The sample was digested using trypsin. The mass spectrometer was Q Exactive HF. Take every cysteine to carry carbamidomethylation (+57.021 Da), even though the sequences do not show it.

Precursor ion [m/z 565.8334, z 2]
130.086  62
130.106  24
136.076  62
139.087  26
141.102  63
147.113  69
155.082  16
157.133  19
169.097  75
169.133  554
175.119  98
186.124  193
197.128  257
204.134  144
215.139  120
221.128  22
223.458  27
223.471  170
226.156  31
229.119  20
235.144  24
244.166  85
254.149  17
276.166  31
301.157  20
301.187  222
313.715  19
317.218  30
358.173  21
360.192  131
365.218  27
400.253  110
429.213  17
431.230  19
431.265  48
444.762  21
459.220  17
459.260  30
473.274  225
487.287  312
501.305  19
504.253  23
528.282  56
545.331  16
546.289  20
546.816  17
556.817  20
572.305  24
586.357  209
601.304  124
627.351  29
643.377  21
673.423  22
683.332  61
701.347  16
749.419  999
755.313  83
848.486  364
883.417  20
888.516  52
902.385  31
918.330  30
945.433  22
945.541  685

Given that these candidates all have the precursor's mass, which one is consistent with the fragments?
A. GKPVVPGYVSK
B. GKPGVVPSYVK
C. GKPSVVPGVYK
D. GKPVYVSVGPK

Answer D: GKPVYVSVGPK. Compare the matched b and y ions: 6 for A, 5 for B, 6 for C and 11 for D.

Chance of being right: 0.99
Identified fragments: y1-17 (130.086) | imm. Y (136.076) | y1 (147.113) | internal GP (155.082) | b2-17 (169.097) | internal PV-28 (169.133) | b2 (186.124) | internal PV (197.128) | y2-18 (226.156) | y5-18(2+) (235.144) | y2 (244.166) | internal VGP (254.149) | y3 (301.187) | internal PVY (360.192) | b4-17 (365.218) | y4 (400.253) | internal PVYV (459.260) | y9(2+) (473.274) | y5 (487.287) | b5-17 (528.282) | internal PVYVS (546.289) | y6 (586.357) | b6-17 (627.351) | y7 (749.419) | y8 (848.486) | y9 (945.541)